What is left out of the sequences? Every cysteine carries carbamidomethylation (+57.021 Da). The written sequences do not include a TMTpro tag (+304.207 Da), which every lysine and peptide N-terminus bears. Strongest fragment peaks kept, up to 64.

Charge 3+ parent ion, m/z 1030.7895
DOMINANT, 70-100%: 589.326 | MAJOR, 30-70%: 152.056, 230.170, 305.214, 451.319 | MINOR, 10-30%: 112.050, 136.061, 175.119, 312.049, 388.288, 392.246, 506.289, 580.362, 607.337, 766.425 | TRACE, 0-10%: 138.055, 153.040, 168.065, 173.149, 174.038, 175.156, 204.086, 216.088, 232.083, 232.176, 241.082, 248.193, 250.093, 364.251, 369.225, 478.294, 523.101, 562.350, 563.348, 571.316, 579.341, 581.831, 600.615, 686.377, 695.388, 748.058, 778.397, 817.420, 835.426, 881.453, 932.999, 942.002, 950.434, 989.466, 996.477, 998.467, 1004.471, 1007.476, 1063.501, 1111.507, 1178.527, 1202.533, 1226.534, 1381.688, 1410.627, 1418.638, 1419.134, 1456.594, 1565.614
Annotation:
451.319  y1+ +K
580.362  y2+ +E
695.388  y3+ +D
766.425  y4+ +A
881.453  y5+ +D
996.477  y6+ +D
1111.507  y7+ +D
1226.534  y8+ +D
1456.594  y10+ +DD
1202.533  y16++
392.246  b1+ +S
506.289  b2+ +N
562.350  y2-H2O+
589.326  b3-H3PO4+
686.377  b4-H3PO4+
817.420  b5-H3PO4+
989.466  b7-H3PO4+
364.251  a1+
478.294  a2+
305.214  cleaved tag
Top candidate: SNT[Phospho]PMGDKDDDDDDDADEK
Chance of being right: 0.99
Precursor error: -0.4 ppm
Share of listed intensity explained: 49%
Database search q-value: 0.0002
Species: Mus musculus
Residues the ladder does not order: P4-D9

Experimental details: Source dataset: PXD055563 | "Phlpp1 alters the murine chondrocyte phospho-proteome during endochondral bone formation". The sample is from Mus musculus. Recorded for this sample: material: chondrocytes; extract: phosphopeptide enriched (Fe-NTA); fraction: 06. enzyme=trypsin. Acquisition was done on Orbitrap Fusion Lumos.